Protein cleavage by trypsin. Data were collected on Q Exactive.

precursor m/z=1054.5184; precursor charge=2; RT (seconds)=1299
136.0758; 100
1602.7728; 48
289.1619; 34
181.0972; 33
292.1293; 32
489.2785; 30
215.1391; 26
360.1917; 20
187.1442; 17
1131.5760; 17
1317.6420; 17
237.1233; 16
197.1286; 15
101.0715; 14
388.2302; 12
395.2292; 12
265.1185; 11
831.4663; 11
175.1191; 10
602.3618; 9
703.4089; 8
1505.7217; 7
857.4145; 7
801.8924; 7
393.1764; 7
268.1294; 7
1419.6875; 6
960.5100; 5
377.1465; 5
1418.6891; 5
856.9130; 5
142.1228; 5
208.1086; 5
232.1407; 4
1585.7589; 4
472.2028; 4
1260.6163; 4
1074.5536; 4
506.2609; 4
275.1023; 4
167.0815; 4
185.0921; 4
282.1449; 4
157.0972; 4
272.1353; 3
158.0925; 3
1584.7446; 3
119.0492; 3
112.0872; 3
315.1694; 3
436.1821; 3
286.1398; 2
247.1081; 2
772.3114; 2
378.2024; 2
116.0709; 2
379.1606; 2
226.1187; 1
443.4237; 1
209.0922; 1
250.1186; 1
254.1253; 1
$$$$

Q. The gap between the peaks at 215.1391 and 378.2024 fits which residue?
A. The gap amounts to 163.0633; the matching residue is tyrosine (Y) at residue mass 163.0633.

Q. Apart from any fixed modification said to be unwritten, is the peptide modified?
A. Modifications to report: none.

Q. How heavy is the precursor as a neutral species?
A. 2107.022 Da, the result of (m/z minus 1.00728) times 2.

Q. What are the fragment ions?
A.
mz,ion
175.1191,y1
232.1407,y2
289.1619,y3
388.2302,y4
489.2785,y5
602.3618,y6
703.4089,y7
831.4663,y8
960.5100,y9
1074.5536,y10
1131.5760,y11
1260.6163,y12
1317.6420,y13
1418.6891,y14
1505.7217,y15
1602.7728,y16
801.8924,y16 2+
215.1391,b2
378.2024,b3
506.2609,b4
158.0925,y1-NH3
272.1353,y3-NH3
1585.7589,y16-NH3
856.9130,y17-H2O 2+
197.1286,b2-H2O
360.1917,b3-H2O
187.1442,a2
157.0972,int VG
167.0815,int PS-H2O
185.0921,int PS
226.1187,int QP
237.1233,int TY-CO
247.1081,int TY-H2O
265.1185,int TY
268.1294,int PST-H2O
286.1398,int PST
292.1293,int YQ
393.1764,int TYQ
472.2028,int PSTGE
101.0715,immonium Q
112.0872,immonium R-NH3
136.0758,immonium Y
857.4145,y17-H2O 2+ iso1
1419.6875,y14 iso1

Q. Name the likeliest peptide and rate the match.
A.
#1 ITYQPSTGEGNEQTITVGGR (99%)

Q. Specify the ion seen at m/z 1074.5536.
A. Assignment for m/z 1074.5536: y10, i.e. the last 10 residues (NEQTITVGGR), charge 1+.

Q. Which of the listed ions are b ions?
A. b2, b3 and b4.

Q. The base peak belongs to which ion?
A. The peak at m/z 136.0758 comes from immonium Y, that is, the immonium ion of tyrosine.